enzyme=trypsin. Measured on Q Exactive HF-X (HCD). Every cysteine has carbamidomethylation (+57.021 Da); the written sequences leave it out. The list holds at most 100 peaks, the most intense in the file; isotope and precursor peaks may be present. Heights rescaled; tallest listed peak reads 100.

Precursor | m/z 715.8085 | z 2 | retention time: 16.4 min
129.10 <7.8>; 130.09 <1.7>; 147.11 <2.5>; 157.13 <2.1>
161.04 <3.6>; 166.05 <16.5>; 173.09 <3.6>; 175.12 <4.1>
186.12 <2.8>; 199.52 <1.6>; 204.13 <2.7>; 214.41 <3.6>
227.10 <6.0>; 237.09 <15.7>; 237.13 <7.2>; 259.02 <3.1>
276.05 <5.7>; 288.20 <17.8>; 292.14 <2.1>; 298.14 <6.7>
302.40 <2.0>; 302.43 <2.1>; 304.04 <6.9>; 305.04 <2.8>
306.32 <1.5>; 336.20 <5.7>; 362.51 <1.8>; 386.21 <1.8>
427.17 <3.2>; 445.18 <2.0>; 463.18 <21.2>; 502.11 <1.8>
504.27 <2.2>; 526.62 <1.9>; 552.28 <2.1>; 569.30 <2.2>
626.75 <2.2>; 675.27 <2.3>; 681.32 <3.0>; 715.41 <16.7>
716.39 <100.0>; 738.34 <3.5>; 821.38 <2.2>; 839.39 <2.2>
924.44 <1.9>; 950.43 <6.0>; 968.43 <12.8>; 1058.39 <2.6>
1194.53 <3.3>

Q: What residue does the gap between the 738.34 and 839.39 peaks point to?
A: gap=101.05; residue=threonine (T); residue mass=101.05

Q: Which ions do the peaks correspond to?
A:
y1	166.05
y2	237.09
y4	463.18
b2	237.13
b3	336.20
b5	552.28
b6	681.32
b7	738.34
b8	839.39
b9	968.43
b11	1194.53
y2-CH4SO	173.09
y4-H2O	445.18
b8-H2O	821.38
b9-H2O	950.43
int. EP	227.10
int. PEA	298.14

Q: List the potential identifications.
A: VHVSEEGTEPEAM(+15.99) (confidence 99%)

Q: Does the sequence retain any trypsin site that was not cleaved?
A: None were missed.